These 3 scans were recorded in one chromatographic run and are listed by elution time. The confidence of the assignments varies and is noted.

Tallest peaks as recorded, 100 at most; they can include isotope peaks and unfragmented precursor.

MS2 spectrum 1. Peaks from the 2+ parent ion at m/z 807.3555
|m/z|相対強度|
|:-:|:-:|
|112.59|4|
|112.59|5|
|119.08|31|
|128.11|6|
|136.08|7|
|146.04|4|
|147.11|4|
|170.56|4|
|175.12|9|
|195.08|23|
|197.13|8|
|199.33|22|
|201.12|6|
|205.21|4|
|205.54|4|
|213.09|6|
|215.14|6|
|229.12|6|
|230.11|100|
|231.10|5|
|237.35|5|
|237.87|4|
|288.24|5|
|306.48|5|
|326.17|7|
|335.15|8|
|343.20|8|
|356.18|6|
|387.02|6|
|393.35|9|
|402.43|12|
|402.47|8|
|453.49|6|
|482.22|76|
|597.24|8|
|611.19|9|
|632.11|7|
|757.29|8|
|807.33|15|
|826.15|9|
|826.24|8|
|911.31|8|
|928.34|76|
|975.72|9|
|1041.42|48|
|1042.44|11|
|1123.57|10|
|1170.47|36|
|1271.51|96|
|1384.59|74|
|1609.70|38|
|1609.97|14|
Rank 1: TQITELGNC(cam)N(deam)FC(cam)R
Conf.: 99%
Modified residues: carbamidomethylation on C9, deamidation on N10 and carbamidomethylation on C12 | Precursor mass error: -0.6 ppm | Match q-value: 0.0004 | Neutral mass: 1612.696 Da | Order taken from the database: T1-Q2, G7-C9
Fragment ions:
  175.12 y1+
  197.13 IT-H2O internal
  213.09 b2-NH3+
  215.14 IT internal
  230.11 b2+
  231.10 TE internal
  326.17 b3-NH3+
  335.15 y2+
  343.20 b3+
  482.22 y3+
  597.24 y4+
  911.31 y7-NH3+
  928.34 y7+
  1041.42 y8+
  1170.47 y9+
  1271.51 y10+
  1384.59 y11+

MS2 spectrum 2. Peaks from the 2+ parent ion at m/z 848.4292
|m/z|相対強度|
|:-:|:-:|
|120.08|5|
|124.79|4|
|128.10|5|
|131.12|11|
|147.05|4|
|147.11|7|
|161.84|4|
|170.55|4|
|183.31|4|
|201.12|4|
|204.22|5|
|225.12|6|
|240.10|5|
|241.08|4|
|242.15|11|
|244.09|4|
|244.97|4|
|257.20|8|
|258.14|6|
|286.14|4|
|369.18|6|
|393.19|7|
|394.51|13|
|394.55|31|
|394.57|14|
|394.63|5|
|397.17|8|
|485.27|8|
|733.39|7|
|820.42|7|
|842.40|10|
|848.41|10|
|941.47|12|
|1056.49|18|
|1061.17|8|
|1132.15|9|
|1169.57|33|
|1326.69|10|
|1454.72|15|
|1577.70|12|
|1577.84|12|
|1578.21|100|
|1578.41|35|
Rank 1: IQEGVLDVNNEAN(-nh3)GIK
Conf.: 30%
Neutral mass: 1694.844 Da
Fragment ions:
  147.11 y1+
  225.12 b2-NH3+
  242.15 b2+
  286.14 EGV internal
  485.27 y5+
  842.40 y8+
  941.47 y9+
  1056.49 y10+
  1169.57 y11+
  1454.72 y14+

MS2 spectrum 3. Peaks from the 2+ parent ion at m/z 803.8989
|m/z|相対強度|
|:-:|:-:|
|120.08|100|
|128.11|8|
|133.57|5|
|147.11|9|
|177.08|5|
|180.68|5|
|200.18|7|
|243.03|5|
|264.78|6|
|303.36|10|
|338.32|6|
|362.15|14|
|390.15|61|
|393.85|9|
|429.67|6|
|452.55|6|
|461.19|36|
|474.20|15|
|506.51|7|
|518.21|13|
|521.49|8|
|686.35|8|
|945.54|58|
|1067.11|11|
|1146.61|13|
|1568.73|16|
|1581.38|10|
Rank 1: C(pyrocam)VFAGGSPFNDVLLK
Conf.: 40%
Neutral mass: 1605.783 Da
Fragment ions:
  120.08 F immonium
  147.11 y1+
  362.15 a3+
  390.15 b3+
  461.19 b4+
  474.20 PFND internal
  518.21 b5+
  686.35 PFNDVL internal
  945.54 y8+
  1146.61 y11+

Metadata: Taxonomy: Schistosoma mansoni. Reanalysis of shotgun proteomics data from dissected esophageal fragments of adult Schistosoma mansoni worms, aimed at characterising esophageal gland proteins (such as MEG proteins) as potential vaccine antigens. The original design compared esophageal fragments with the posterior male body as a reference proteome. Conditions of this sample: material: esophageal fragment of adult worm; time: adult, 45 days after mouse infection. The protein sample was treated with trypsin for digestion. The measurements were made on Q Exactive HF.